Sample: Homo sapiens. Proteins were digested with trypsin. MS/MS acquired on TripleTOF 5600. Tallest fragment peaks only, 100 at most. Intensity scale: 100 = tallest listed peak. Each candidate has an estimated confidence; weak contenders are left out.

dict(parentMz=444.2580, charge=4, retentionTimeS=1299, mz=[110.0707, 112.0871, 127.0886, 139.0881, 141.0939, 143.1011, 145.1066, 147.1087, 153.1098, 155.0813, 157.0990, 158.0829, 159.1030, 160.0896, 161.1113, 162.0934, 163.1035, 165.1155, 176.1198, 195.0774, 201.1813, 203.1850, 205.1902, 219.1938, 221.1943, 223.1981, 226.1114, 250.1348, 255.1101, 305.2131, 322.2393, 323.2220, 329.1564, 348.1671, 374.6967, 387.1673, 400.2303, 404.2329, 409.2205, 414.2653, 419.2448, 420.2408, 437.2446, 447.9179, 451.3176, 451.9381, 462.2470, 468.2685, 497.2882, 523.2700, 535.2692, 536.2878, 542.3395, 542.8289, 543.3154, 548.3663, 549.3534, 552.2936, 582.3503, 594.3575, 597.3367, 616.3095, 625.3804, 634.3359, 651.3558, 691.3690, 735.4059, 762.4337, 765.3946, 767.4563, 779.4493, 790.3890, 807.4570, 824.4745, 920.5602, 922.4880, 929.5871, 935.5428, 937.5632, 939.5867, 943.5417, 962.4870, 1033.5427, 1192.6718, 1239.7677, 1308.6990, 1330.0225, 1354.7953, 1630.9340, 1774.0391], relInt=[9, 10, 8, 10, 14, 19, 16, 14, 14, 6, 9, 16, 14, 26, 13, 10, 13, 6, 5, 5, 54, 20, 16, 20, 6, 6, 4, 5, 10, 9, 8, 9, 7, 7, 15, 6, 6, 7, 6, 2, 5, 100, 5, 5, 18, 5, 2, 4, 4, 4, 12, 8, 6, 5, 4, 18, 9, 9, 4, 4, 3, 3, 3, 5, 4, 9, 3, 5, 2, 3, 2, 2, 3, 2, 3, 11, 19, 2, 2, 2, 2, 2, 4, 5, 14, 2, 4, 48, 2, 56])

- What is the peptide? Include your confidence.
    [+304.2054]-DDRGPPQRPK[+304.2054] - 0.99

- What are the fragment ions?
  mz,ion
451.3176,y1+ +K[+304.2054]
548.3663,y2+ +P
929.5871,y5+ +PQR
542.3395,y7++ +GP
1239.7677,y8+ +R
1354.7953,y9+ +D
420.2408,b1+ +[+304.2054]-D
535.2692,b2+ +D
691.3690,b3+ +R
374.6967,b4++ +G
329.1564,internal-DRG
112.0871,imm. R-NH3
305.2131,whole tag